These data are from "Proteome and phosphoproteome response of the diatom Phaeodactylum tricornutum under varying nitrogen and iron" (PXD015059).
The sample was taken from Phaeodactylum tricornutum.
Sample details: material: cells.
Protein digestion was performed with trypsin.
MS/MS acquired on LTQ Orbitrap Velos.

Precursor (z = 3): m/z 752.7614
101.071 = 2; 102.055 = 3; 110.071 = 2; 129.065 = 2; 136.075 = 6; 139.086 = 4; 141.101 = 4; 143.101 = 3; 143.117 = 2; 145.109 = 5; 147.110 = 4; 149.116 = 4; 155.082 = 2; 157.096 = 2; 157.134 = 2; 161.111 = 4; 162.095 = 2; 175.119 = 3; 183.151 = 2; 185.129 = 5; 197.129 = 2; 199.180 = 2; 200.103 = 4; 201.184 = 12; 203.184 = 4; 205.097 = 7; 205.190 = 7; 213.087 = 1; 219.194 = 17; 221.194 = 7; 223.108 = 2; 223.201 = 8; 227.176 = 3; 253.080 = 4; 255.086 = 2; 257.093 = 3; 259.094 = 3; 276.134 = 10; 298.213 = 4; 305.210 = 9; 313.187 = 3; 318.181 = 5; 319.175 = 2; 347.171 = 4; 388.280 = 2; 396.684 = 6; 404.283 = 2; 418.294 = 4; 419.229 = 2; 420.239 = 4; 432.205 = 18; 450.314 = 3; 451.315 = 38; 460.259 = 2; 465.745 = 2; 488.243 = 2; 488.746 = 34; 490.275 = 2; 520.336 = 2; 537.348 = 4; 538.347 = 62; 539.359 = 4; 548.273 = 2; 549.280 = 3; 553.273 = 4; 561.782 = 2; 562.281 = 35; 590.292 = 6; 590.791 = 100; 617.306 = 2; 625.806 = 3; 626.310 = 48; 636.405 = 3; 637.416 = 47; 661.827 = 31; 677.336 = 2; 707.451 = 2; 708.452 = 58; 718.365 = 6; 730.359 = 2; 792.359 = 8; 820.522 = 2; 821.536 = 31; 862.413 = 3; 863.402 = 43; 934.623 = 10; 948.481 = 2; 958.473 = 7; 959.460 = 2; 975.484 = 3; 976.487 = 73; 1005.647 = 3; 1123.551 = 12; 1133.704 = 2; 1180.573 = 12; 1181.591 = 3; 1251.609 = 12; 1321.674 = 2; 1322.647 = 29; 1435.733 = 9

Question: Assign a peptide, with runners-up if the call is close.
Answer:
* (itraq8)-DEQDALFGAALLAVSK(itraq8) 99%

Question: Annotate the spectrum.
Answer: 451.315 is y1 | 538.347 is y2 | 637.416 is y3 | 708.452 is y4 | 821.536 is y5 | 934.623 is y6 | 1005.647 is y7 | 1133.704 is y9 | 420.239 is b1 | 549.280 is b2 | 677.336 is b3 | 792.359 is b4 | 863.402 is b5 | 976.487 is b6 | 1123.551 is b7 | 1180.573 is b8 | 1251.609 is b9 | 1322.647 is b10 | 1435.733 is b11 | 520.336 is y2-H2O | 958.473 is b6-H2O | 959.460 is b6-NH3 | 129.065 is internal GA | 157.134 is internal AL-CO | 185.129 is internal AL | 199.180 is internal LL-CO | 200.103 is internal GAA | 205.097 is internal FG | 227.176 is internal LL | 276.134 is internal FGA | 298.213 is internal ALL | 313.187 is internal GAAL | 318.181 is internal LFG | 347.171 is internal FGAA | 101.071 is Q immonium | 102.055 is E immonium | 305.210 is cleaved tag

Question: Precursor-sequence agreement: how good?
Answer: The error is 0.0 ppm relative to the theoretical m/z of 752.7614.